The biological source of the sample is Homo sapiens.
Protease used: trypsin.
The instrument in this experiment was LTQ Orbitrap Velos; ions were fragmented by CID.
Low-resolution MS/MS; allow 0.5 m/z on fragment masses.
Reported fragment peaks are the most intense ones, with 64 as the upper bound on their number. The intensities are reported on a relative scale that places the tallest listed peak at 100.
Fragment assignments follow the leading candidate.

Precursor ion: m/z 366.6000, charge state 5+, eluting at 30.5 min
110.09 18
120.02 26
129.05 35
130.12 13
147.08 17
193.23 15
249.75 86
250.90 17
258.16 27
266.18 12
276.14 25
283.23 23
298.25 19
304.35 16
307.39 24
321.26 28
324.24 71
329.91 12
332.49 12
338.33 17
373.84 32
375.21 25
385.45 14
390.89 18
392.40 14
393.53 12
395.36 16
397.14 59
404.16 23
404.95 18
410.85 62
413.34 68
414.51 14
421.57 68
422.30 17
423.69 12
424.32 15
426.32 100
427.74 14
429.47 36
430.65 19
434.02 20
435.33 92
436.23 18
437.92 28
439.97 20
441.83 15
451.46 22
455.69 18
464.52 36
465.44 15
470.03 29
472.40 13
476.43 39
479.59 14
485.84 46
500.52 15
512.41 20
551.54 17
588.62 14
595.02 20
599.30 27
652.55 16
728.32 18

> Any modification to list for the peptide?
Negative.

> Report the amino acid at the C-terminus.
Lysine, i.e. K.

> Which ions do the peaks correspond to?
147.08: y1; 276.14: y2; 375.21: y3; 512.41: y4; 599.30: y5; 373.84: y6(2+); 437.92: y7(2+); 551.54: y9(2+); 595.02: y10(2+); 397.14: y10(3+); 652.55: y11(2+); 435.33: y11(3+); 266.18: b2; 413.34: b3; 321.26: b5(2+); 421.57: b7(2+); 129.05: y1-H2O; 258.16: y2-H2O; 110.09: imm H; 120.02: imm F; 414.51: b3 isotope

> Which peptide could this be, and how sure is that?
- HKFLDSNIKFSHVEK, near certain, 99%

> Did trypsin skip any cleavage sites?
It contains 2, located after K2 and K9.

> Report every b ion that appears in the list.
b2, b3, b5 and b7.

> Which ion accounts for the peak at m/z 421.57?
m/z 421.57 is assigned as b7(2+), that is, the first 7 residues (HKFLDSN), charge 2+.

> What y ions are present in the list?
y1, y2, y3, y4, y5, y6, y7, y9, y10 and y11.